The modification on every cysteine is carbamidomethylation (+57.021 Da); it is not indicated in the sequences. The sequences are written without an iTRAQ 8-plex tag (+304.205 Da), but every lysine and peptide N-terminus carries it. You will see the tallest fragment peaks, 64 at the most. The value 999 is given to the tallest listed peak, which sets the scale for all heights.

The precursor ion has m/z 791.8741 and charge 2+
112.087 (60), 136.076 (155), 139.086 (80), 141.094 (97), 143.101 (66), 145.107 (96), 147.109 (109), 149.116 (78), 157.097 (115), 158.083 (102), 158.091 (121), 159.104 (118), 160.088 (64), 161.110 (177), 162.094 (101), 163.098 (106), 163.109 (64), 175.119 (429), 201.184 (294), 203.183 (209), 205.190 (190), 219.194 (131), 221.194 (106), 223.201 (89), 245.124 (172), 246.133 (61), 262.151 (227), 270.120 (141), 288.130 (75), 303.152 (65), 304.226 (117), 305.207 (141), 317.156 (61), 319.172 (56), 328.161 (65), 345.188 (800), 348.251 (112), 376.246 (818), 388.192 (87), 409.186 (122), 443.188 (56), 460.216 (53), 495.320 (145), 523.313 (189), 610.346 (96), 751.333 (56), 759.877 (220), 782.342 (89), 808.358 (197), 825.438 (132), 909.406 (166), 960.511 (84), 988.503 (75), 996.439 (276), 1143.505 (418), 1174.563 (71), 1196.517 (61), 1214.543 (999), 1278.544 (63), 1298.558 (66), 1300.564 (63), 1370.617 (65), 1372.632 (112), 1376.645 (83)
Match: AFSTGGYADM[Oxidation]SR
Probability: 0.99
Competing matches: none found
PTMs: oxidation on M10; Calculated mass: 1581.7400 Da; Error: -4.0 ppm; Bond coverage: 8 of 11; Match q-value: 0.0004; Source protein: Phospho-2-dehydro-3-deoxyheptonate aldolase (AroA, B7FRJ9); Protein positions: 216-227; Measured neutral mass: 1581.734 Da; Order not fixed by the main ion series: T4-G6, A8-D9
Fragment ions: 175.119 y1+ | 262.151 y2+ | 409.186 y3+ | 376.246 b1+ | 523.313 b2+ | 610.346 b3+ | 825.438 b6+ | 988.503 b7+ | 1174.563 b9+ | 158.091 y1-NH3+ | 245.124 y2-NH3+ | 345.188 y3-CH4SO+ | 460.216 y4-CH4SO+ | 751.333 y7-CH4SO+ | 808.358 y8-CH4SO+ | 909.406 y9-CH4SO+ | 996.439 y10-CH4SO+ | 1143.505 y11-CH4SO+ | 348.251 a1+ | 495.320 a2+ | 960.511 a7+ | 759.877 precursor-CH4SO++ | 112.087 R-NH3 immonium | 136.076 Y immonium

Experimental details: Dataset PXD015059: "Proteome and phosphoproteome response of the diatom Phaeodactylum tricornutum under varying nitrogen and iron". Source organism: Phaeodactylum tricornutum. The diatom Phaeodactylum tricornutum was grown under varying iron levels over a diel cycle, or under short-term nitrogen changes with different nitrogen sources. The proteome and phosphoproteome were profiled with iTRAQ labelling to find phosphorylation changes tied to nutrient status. Recorded for this sample: material: cells. Proteins were proteolysed with trypsin. MS/MS acquired on LTQ Orbitrap Velos.